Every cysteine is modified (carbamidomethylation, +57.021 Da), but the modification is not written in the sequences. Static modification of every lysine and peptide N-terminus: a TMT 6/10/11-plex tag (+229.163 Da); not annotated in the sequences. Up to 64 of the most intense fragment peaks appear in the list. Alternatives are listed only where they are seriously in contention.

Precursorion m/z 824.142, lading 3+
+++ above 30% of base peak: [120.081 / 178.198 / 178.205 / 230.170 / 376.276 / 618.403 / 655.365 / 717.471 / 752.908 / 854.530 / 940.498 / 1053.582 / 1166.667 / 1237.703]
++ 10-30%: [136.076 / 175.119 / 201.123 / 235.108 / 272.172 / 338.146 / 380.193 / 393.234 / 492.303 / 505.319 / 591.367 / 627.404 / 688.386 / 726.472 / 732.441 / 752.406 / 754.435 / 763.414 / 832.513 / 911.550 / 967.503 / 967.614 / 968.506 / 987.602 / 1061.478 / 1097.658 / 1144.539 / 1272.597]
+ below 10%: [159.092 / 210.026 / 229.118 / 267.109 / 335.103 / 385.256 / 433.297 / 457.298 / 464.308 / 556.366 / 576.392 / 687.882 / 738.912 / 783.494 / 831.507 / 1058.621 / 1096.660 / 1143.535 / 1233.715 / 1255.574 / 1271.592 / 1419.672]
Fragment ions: 136.08 imm. Y, 201.12 internal-DI-CO, 229.12 internal-DI, 230.17 tag ion, 267.11 internal-HE, 338.15 internal-AHE, 376.28 y1, 380.19 internal-HEI, 393.23 b1, 464.31 a2, 492.30 b2, 505.32 y2, 618.40 y3, 655.37 b3, 687.88 b10^2, 688.39 b10^2 isotope, 717.47 y4, 752.41 b11^2, 752.91 b11^2 isotope, 754.44 b4, 854.53 y5, 940.50 b6, 967.61 y6, 1053.58 b7, 1096.66 y7, 1097.66 y7 isotope, 1166.67 b8, 1233.72 y8, 1237.70 b9
Assignment: YVYVADILAHEIHVLEK
Confidence: confident, 99%
Modifications: only the fixed ones
Theoretical neutral mass: 2469.4037 Da
Share of listed intensity explained: 61%
Source protein: Serum paraoxonase/arylesterase 2 (Pon2, Q62086)
Location: 233-249
Order not shown by the fragments: A5-D6

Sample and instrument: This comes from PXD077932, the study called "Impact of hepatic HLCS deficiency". Sample from Mus musculus. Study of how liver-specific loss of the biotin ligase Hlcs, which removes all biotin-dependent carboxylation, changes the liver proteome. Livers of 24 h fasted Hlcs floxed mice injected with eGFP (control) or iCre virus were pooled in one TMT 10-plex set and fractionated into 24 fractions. Recorded for this sample: run type: fraction series; material: liver; genotype: Hlcs floxed; time: 24 h fasted; tmt mix: eGFP-injected control and iCre-injected Hlcs liver knockout; fraction: 10. The enzyme used for digestion was trypsin. The instrument in this experiment was Orbitrap Fusion Lumos; ions were fragmented by HCD.